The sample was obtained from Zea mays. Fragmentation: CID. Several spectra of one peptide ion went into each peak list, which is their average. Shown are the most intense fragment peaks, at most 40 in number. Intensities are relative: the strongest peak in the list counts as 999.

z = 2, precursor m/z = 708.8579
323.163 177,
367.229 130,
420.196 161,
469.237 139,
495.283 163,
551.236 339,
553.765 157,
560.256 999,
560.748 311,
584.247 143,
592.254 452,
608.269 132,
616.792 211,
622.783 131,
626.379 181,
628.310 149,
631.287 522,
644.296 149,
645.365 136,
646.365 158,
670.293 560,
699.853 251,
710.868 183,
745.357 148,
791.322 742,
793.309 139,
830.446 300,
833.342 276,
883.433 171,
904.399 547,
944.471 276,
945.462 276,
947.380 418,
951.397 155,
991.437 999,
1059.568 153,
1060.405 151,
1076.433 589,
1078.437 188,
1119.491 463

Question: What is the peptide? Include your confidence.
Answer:
* IAIQSLC[Carbamidomethyl]APQC[Carbamidomethyl]R, secure

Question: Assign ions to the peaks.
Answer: {"b5-H2O": 495.283, "y4": 560.256, "y10^2": 616.792, "b6": 626.379, "y5": 631.287, "prec-H2O^2": 699.853, "y6": 791.322, "y7": 904.399, "y8": 991.437, "y9": 1119.491}